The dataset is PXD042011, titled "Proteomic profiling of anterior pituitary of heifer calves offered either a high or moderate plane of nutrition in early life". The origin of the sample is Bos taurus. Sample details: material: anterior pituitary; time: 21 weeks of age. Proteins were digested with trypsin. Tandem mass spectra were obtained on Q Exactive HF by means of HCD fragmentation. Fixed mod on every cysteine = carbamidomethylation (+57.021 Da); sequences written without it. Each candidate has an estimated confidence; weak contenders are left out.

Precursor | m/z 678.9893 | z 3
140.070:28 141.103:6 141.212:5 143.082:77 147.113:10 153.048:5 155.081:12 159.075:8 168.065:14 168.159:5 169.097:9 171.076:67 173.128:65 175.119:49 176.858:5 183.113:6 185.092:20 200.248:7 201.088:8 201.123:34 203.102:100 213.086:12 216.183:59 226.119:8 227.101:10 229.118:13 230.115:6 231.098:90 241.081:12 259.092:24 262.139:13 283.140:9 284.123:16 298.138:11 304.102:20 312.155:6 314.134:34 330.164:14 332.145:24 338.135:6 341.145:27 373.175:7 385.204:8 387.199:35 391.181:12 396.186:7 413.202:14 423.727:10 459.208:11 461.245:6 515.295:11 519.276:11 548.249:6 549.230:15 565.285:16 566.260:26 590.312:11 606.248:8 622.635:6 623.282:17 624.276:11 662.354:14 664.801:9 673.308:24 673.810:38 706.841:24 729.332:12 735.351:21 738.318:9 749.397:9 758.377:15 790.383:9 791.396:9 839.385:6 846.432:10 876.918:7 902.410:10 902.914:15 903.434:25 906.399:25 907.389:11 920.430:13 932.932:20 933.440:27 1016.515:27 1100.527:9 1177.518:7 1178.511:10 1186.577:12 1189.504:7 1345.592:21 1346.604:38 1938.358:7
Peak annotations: 175.119 [y1 +R], 387.199 [y3 +PD], 515.295 [y4 +K], 662.354 [y5 +F], 749.397 [y6 +S], 846.432 [y7 +P], 423.727 [y7^2], 1016.515 [y9 +P(ox)G], 565.285 [y10^2 +P(ox)], 1186.577 [y11 +G], 706.841 [y13^2 +P(ox)P(ox)], 735.351 [y14^2 +G], 932.932 [y18^2], 171.076 [b2 +GP(ox)], 284.123 [b3 +P(ox)], 341.145 [b4 +G], 566.260 [b6 +PQ], 623.282 [b7 +G], 906.399 [b10 +P(ox)P(ox)G], 1189.504 [b13 +P(ox)P(ox)G], 790.383 [y15-H2O^2], 839.385 [y16-NH3^2], 548.249 [b6-H2O], 549.230 [b6-NH3], 606.248 [b7-NH3], 143.082 [a2], 673.308 [precursor-NH3^3], 283.140 [int GPQ], 396.186 [int P(ox)GPQ], 933.440 [y18^2 iso1]
Sequence: GP(ox)P(ox)GPQGP(ox)P(ox)GP(ox)P(ox)GPSFKPDR
Probability correct: 70%
Alternatives: none